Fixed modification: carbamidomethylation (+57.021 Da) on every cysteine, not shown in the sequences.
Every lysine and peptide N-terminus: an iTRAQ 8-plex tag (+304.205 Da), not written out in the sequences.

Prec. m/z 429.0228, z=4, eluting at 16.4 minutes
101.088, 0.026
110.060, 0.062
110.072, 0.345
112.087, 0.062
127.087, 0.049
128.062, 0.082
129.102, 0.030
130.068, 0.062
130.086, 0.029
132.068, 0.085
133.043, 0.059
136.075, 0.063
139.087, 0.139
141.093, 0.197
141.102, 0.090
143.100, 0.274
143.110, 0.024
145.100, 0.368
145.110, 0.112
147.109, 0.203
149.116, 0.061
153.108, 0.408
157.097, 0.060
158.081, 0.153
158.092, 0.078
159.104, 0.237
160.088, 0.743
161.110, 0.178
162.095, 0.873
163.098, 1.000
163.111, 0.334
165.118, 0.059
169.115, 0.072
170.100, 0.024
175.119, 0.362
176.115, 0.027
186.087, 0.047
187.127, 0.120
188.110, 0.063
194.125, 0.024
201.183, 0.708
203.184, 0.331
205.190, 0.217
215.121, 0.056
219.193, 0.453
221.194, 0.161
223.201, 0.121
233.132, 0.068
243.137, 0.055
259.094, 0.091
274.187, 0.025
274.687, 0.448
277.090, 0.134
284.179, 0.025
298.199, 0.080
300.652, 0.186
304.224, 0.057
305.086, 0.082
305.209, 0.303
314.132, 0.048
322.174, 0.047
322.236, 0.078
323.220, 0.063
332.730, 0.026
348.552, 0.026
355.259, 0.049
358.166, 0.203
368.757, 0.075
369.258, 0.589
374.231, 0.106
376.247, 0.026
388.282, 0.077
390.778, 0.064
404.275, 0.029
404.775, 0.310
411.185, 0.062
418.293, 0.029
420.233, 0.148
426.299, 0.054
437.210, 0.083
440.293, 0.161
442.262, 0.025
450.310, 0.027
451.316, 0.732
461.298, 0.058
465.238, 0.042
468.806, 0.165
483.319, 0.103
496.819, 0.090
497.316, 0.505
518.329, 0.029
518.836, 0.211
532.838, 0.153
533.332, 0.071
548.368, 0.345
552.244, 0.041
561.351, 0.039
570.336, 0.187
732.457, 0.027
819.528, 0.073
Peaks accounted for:
* 451.316 = y1 +K
* 548.368 = y2 +P
* 274.687 = y2^2
* 369.258 = b1^2 +K
* 404.775 = b2^2 +A
* 440.293 = b3^2 +A
* 468.806 = b4^2 +G
* 497.316 = b5^2 +G
* 532.838 = b6^2 +A
* 186.087 = internal-AGG
* 305.209 = tag ion
Top hit: KAAGGATPK
ID confidence: confident, 99%
Chemical formula: C55[13C]21H133N20[15N]3O20
Monoisotopic mass: 1712.0713 Da
Intensity explained: 23%
Bonds covered: 8 of 8
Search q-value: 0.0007
Protein match: Histone H1.2 (H1-2, P16403)
Location: 140-148
Species: Homo sapiens
Measured neutral mass: 1712.062 Da

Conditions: The biological material was derived from Homo sapiens. Recorded for this sample: material: uterosacral ligament connective tissue. The protein sample was treated with trypsin for digestion. Measurements were performed with Q Exactive as the instrument.